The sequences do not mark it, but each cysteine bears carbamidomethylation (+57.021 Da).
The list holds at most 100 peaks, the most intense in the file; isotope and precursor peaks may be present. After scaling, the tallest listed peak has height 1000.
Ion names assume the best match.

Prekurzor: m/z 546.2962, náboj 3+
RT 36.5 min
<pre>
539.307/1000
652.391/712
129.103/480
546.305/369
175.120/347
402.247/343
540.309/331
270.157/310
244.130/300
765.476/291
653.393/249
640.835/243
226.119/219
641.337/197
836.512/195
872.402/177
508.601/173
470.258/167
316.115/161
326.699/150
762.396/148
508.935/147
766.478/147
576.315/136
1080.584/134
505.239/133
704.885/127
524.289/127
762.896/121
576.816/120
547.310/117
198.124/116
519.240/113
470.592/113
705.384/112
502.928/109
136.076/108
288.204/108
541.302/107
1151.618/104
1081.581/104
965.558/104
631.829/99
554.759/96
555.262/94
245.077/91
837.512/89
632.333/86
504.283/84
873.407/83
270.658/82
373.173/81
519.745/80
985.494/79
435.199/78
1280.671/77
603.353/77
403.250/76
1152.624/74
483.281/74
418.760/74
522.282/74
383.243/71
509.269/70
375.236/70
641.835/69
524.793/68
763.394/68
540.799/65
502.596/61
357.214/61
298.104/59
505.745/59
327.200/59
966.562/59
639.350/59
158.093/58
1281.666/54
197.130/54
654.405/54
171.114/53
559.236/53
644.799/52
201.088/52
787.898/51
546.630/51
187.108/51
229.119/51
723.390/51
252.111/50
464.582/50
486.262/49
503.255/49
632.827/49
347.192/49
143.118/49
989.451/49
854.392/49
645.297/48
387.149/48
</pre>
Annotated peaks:
158.093: y1-NH3
175.120: y1
201.088: int. EA
229.119: b2
244.130: int. N(deam)K
245.077: int. DE
252.111: int. HN
270.157: y4 2+
270.658: y4 2+ 13C
288.204: y2
298.104: int. EAD-H2O
316.115: int. EAD
326.699: y5 2+
327.200: y5 2+ 13C
357.214: b3
373.173: int. N(deam)KE
383.243: y6 2+
387.149: int. ADEA
402.247: y3
403.250: y3 13C
418.760: y7 2+
470.258: y12 3+
470.592: y12 3+ 13C
483.281: y8 2+
486.262: b4
508.601: y13 3+
508.935: y13 3+ 13C
509.269: y13 3+ 13C2
522.282: y4-NH3
539.307: y4
540.309: y4 13C
540.799: y9 2+
576.315: y10 2+
576.816: y10 2+ 13C
631.829: y11-H2O 2+
632.333: y11-H2O 2+ 13C
640.835: y11 2+
641.337: y11 2+ 13C
641.835: y11 2+ 13C2
652.391: y5
653.393: y5 13C
704.885: y12 2+
705.384: y12 2+ 13C
762.396: y13 2+
762.896: y13 2+ 13C
763.394: y13 2+ 13C2
765.476: y6
766.478: y6 13C
836.512: y7
837.512: y7 13C
854.392: b8-H2O
872.402: b8
873.407: b8 13C
965.558: y8
966.562: y8 13C
985.494: b9
1080.584: y9
1081.581: y9 13C
1151.618: y10
1152.624: y10 13C
1280.671: y11
1281.666: y11 13C
Call: LN(deam)KEADEALLHNLR (99%)
Error: +5.3 ppm | Intensity explained: 72% | Backbone bonds with an ion: 13 of 13 | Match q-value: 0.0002 | Source protein: Filensin (BFSP1, Q12934) | Position in protein: 144-157 | Protein's organism: Homo sapiens | Residues the ladder does not order: none

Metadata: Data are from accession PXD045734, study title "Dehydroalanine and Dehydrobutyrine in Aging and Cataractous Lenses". The analysed material came from Homo sapiens. Peptides were produced with trypsin as the protease. Fragmentation by HCD; spectra measured on Q Exactive.